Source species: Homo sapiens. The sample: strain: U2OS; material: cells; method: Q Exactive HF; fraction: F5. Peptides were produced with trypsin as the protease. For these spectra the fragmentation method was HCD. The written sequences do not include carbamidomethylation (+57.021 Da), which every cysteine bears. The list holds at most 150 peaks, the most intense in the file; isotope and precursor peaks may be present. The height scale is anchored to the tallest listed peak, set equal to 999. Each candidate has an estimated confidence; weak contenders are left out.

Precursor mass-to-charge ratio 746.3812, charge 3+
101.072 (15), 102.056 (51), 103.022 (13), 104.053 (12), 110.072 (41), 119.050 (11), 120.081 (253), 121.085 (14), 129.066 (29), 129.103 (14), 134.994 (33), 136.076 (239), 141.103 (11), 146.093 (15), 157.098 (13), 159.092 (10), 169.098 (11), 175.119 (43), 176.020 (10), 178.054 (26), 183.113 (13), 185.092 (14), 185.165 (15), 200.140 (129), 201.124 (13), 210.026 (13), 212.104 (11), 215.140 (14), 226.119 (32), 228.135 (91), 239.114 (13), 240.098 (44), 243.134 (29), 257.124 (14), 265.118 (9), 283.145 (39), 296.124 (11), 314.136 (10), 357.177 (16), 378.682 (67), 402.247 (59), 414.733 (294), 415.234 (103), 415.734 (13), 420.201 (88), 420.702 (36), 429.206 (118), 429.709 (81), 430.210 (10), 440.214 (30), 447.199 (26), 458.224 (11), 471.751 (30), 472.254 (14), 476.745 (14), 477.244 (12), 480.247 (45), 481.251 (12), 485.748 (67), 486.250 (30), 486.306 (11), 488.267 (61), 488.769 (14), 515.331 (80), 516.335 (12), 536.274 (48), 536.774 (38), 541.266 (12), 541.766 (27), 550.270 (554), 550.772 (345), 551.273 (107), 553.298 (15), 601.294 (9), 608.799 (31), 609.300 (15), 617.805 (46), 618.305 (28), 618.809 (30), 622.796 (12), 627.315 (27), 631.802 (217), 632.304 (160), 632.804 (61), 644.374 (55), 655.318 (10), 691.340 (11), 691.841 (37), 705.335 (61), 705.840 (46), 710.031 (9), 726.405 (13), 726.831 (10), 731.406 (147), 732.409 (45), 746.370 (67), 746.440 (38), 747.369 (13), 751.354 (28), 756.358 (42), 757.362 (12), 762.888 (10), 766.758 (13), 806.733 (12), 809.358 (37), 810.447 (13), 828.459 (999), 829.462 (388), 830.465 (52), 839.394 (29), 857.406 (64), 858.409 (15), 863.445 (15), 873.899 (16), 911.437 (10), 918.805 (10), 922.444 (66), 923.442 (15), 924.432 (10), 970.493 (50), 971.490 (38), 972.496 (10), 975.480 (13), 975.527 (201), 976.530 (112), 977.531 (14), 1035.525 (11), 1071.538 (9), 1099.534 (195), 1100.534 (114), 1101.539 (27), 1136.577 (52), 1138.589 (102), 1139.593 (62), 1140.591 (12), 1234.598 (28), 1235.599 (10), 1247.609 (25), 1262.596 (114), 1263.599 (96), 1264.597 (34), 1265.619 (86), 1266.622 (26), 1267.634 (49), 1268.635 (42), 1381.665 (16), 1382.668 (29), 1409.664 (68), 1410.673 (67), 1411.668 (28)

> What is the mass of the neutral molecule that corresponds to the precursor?
2236.122 Da, i.e. (m/z − 1.00728) × 3.

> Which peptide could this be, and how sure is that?
RWHFETLEYFPSELGGLR
Probability: 99%

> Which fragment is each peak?
- 828.459: y8
- 550.270: b8²⁺
- 829.462: y8 isotope
- 550.772: b8²⁺ isotope
- 414.733: y8²⁺
- 120.081: Imm-F
- 136.076: Imm-Y
- 631.802: b9²⁺
- 975.527: y9
- 1099.534: b8
- 632.304: b9²⁺ isotope
- 731.406: y7
- 429.206: b6²⁺
- 1100.534: b8 isotope
- 1262.596: b9
- 976.530: y9 isotope
- 551.273: b8²⁺ 2nd isotope
- 415.234: y8²⁺ isotope
- 1138.589: y10
- 1263.599: b9 isotope
- 228.135: internal LGG
- 420.201: b6-H2O²⁺
- 429.709: b6²⁺ isotope
- 515.331: y5
- 1409.664: b10
- 485.748: b7²⁺
- 378.682: b5²⁺
- 1410.673: b10 isotope
- 857.406: b6
- 1139.593: y10 isotope
- 632.804: b9²⁺ 2nd isotope
- 705.335: b10²⁺
- 488.267: y9²⁺
- 402.247: y4
- 644.374: y6
- 830.465: y8 2nd isotope
- 102.056: Imm-E
- 970.493: b7
- 1267.634: y11
- 705.840: b10²⁺ isotope
- 480.247: b3
- 732.409: y7 isotope
- 175.119: y1
- 1268.635: y11 isotope
- 756.358: b5
- 110.072: Imm-H
- 971.490: b7 isotope
- 420.702: b6-H2O²⁺ isotope
- 1264.597: b9 2nd isotope
- 486.250: b7²⁺ isotope
- 243.134: internal LE
- 839.394: b6-H2O
- 1234.598: a9
- 1411.668: b10 2nd isotope
- 1101.539: b8 2nd isotope
- 627.315: b4
- 1381.665: a10
- 357.177: internal ELGG
- 858.409: b6 isotope
- 488.769: y9²⁺ isotope
- 215.140: internal TL
- 977.531: y9 2nd isotope
- 121.085: Imm-F isotope
- 185.092: internal PS
- 476.745: b7-H2O²⁺
- 157.098: internal PS-CO
- 415.734: y8²⁺ 2nd isotope
- 810.447: y8-H2O
- 1140.591: y10 2nd isotope
- 541.266: b8-H2O²⁺
- 481.251: b3 isotope
- 622.796: b9-H2O²⁺
- 757.362: b5 isotope
- 477.244: b7-H2O²⁺ isotope
- 516.335: y5 isotope
- 296.124: internal PSE-H2O
- 972.496: b7 2nd isotope
- 314.136: internal PSE
- 159.092: Imm-W
- 1235.599: a9 isotope
- 430.210: b6²⁺ 2nd isotope
- 1071.538: a8